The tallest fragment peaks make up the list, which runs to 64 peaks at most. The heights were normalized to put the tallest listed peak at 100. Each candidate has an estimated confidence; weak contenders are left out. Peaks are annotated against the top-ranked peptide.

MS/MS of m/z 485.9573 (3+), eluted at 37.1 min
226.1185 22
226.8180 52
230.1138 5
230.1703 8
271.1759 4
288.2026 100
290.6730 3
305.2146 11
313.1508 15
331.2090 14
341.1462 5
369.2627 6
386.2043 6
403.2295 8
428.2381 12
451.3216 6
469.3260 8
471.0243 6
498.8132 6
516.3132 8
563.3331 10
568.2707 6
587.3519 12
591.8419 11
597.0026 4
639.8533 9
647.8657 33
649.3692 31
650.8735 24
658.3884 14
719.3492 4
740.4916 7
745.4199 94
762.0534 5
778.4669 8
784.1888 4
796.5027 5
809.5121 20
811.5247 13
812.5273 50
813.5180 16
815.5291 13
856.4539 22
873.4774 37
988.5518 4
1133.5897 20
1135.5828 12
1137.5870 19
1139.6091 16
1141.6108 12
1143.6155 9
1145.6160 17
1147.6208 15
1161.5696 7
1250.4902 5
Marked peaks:
y3: 331.2090
b6++: 591.8419
whole tag: 305.2146
b5++: 563.3331
b4++: 498.8132
b1++: 369.2627
y7: 719.3492
Suggested sequence: (+304.21)-K(+304.21)MAGEGVR
Confidence: high
Could also be: none close
Theoretical neutral mass: 1454.8525 Da
Mass error: -1.6 ppm
Bond coverage: 4 of 7
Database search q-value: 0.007
From protein: VWFA domain-containing protein (batB, Q6MJI4)
Protein positions: 219-226
Precursor neutral mass: 1454.850 Da

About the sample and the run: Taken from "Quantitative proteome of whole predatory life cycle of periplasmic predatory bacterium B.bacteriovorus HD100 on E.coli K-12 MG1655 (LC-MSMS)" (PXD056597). The sample material stems from Bdellovibrio bacteriovorus HD100. Sample details: strain: HD100 and K-12 MG1655; material: cell pellet; genotype: wild type; medium: Ca/HEPES buffer. The protein sample was treated with trypsin for digestion. Instrument for these spectra: Orbitrap Fusion Lumos.